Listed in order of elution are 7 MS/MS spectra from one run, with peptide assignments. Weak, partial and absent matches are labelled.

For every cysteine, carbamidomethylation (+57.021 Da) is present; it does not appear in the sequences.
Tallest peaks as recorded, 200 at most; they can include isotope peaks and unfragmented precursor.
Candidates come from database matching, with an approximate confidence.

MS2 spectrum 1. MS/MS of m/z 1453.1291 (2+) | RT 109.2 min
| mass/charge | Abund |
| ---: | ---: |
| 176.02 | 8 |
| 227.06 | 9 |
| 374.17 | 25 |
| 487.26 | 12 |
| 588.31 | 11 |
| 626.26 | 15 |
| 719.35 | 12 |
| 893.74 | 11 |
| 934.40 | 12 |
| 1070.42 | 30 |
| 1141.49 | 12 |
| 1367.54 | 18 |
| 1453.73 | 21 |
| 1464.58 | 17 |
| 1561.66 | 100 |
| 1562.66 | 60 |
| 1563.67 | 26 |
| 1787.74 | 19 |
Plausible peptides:
* LMELMTPAACPEPPPEAPTEDDHDEL	0.90
Molecular formula: C123H189N29O46S3
Share of listed intensity explained: 76%
From protein: Glucosidase 2 subunit beta (PRKCSH, P14314)
Residues: 503-528
Organism: Homo sapiens
Precursor neutral mass: 2904.244 Da
What each peak is:
b3: 374.17
b4: 487.26
int PAACPE: 626.26
b6: 719.35
y9: 1070.42
y12: 1367.54
y14: 1561.66
y14 13C: 1562.66
y14 13C2: 1563.67
y16: 1787.74

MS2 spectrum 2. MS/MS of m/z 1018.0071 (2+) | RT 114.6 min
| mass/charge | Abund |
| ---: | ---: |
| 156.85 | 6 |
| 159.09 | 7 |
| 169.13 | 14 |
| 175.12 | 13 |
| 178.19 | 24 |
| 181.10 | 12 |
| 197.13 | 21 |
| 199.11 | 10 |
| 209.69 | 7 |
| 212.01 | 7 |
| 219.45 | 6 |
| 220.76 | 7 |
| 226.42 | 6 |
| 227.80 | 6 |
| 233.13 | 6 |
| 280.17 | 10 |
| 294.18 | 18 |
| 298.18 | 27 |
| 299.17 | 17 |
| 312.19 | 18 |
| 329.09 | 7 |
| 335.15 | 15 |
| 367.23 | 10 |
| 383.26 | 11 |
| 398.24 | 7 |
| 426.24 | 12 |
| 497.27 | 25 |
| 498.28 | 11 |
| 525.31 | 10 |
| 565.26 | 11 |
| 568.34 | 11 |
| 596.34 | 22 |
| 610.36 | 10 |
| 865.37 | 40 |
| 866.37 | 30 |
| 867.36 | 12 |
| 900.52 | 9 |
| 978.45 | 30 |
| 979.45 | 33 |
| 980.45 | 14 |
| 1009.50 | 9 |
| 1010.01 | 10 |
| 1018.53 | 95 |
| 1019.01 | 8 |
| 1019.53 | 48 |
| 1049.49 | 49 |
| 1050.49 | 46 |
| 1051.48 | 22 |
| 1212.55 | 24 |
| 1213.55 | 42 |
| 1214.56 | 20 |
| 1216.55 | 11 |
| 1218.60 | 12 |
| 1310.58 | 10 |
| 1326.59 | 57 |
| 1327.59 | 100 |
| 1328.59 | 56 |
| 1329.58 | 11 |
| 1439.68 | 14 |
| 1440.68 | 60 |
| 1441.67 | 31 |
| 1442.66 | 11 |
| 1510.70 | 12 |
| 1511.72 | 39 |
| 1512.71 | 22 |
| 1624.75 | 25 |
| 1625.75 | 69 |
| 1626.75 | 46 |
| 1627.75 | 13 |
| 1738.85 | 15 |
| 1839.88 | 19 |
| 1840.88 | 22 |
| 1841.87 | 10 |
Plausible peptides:
* VPTINAINYALGNEMVCR	0.99
Molecular formula: C87H143N25O27S2
Share of listed intensity explained: 41%
From protein: RPE-retinal G protein-coupled receptor (RGR, P47804)
Residues: 257-274
Organism: Homo sapiens
Precursor neutral mass: 2034.000 Da
What each peak is:
a2: 169.13
y1: 175.12
b2: 197.13
b3-H2O: 280.17
int PTI-H2O: 294.18
b3: 298.18
int INA: 299.17
int PTI: 312.19
y2: 335.15
int PTIN: 426.24
int PTINA: 497.27
b5: 525.31
y4: 565.26
a6: 568.34
b6: 596.34
int PTINAI: 610.36
y7: 865.37
y7 13C: 866.37
y8: 978.45
y8 13C: 979.45
y8 13C2: 980.45
precursor-NH3++: 1009.50
y9: 1049.49
y9 13C: 1050.49
y9 13C2: 1051.48
y10: 1212.55
y11: 1326.59
y12: 1439.68
y13: 1510.70
y14: 1624.75

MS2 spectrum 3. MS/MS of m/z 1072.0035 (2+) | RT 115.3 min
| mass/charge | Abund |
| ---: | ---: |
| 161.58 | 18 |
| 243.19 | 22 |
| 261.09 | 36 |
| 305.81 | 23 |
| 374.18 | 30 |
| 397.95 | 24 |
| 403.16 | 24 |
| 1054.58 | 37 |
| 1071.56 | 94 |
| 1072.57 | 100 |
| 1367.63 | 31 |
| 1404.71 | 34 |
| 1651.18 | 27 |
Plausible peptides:
* MEIFGCFALTELSHGSNTK via the M+1 peak	0.60
Precursor neutral mass: 2141.992 Da (M+1 peak)
What each peak is:
b2: 261.09
b3: 374.18
y13: 1404.71

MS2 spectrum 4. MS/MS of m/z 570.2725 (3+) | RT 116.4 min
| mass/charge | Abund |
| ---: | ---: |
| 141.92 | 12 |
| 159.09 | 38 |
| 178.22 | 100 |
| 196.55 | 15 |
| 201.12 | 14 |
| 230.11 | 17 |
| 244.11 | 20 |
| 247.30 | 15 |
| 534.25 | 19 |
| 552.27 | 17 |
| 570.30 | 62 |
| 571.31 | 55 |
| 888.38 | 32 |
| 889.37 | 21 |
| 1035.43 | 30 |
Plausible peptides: unknown
Precursor neutral mass: 1707.796 Da

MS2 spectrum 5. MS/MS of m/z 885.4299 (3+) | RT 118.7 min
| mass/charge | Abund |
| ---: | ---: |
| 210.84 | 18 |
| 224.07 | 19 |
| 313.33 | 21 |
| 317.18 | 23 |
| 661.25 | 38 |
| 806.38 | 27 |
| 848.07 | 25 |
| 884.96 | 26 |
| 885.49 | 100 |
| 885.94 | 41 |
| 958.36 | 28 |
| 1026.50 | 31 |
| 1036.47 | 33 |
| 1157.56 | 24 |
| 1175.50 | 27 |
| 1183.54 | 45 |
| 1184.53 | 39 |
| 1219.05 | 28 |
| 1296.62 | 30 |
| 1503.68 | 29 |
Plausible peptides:
* IPMGQAVNSQLSMLFTEECDKVR via the M+1 peak	0.60
Precursor neutral mass: 2653.268 Da (M+1 peak)
What each peak is:
y6: 806.38
b10: 1026.50
y8: 1036.47
y9: 1183.54
y10: 1296.62

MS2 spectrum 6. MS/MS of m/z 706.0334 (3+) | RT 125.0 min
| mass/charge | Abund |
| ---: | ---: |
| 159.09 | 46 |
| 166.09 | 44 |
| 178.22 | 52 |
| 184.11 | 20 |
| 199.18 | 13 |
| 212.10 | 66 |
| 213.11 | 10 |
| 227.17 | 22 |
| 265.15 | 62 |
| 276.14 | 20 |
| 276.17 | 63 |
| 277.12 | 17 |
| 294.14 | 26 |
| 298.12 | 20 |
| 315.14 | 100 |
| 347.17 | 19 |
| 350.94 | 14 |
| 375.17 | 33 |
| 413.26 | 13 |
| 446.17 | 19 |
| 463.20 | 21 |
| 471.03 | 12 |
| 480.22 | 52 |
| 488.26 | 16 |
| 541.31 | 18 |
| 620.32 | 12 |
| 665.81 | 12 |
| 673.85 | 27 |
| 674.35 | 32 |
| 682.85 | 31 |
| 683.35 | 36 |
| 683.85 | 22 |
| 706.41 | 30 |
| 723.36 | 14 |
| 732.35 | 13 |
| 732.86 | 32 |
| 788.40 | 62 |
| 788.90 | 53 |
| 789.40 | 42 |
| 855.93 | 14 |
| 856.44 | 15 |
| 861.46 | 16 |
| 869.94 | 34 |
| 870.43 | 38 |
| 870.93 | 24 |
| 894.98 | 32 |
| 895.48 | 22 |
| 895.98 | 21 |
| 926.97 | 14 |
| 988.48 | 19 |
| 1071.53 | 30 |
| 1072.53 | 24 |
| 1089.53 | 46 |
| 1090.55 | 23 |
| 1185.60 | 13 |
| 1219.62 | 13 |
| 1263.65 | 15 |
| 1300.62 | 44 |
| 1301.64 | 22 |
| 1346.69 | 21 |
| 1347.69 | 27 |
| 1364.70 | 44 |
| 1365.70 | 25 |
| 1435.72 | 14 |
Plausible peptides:
* FKPSYVHSFGLTPNYIVF	0.90
Molecular formula: C105H146N22O25
Share of listed intensity explained: 37%
From protein: Retinoid isomerohydrolase (RPE65, Q16518)
Residues: 235-252
Organism: Homo sapiens
Precursor neutral mass: 2115.078 Da
What each peak is:
y1: 166.09
y2: 265.15
b2: 276.17
int PNY: 375.17
b12-H2O++: 673.85
b12-NH3++: 674.35
b12++: 682.85
b12++ 13C: 683.35
b12++ 13C2: 683.85
b14++: 788.40
b14++ 13C: 788.90
b14++ 13C2: 789.40
b15++: 869.94
b11: 1263.65
b12-H2O: 1346.69
b12-H2O 13C: 1347.69
b12: 1364.70
b12 13C: 1365.70

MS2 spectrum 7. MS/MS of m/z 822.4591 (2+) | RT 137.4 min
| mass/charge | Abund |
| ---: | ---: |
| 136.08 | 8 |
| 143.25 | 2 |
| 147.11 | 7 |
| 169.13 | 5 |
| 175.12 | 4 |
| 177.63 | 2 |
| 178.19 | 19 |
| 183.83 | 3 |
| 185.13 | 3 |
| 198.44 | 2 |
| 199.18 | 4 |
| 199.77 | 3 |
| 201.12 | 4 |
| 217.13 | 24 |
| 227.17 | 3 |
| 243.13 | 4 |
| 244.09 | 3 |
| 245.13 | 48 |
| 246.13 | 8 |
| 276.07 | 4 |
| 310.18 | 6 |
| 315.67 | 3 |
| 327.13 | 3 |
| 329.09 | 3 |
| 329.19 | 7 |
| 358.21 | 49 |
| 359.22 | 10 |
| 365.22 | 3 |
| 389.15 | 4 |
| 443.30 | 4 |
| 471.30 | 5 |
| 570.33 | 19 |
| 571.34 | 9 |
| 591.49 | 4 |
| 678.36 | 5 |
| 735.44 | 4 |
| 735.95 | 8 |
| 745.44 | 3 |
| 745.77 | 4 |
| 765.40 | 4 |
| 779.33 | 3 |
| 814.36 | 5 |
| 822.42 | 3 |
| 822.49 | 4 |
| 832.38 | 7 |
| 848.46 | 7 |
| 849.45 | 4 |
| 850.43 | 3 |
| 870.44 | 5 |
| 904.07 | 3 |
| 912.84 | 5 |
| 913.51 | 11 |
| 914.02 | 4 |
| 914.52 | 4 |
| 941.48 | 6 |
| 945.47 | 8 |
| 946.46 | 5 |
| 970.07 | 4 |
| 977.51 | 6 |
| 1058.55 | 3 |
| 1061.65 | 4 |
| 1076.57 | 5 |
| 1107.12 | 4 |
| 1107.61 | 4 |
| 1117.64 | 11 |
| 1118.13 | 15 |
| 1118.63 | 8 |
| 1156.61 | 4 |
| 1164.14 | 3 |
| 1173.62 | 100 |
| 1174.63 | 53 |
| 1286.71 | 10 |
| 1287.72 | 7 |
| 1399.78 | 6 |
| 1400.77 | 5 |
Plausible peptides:
* PFLLPVEAVYSVPGR	0.99
Molecular formula: C79H122N18O20
Share of listed intensity explained: 57%
From protein: Elongation factor Tu, mitochondrial (TUFM, P49411)
Residues: 260-274
Organism: Homo sapiens
Precursor neutral mass: 1642.904 Da
What each peak is:
immonium Y: 136.08
y1: 175.12
int LL-CO: 199.18
a2: 217.13
int LL: 227.17
b2: 245.13
b2 13C: 246.13
y3: 329.19
b3: 358.21
b3 13C: 359.22
a4: 443.30
b4: 471.30
y6: 678.36
y8: 848.46
y9: 977.51
y10: 1076.57
y11-NH3: 1156.61
y11: 1173.62
y11 13C: 1174.63
y12: 1286.71
y12 13C: 1287.72
y13: 1399.78

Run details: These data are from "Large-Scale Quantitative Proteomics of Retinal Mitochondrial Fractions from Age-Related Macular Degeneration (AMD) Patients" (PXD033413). The analysed material came from Homo sapiens. Protein cleavage by trypsin. The peptides were measured on Orbitrap Fusion Lumos.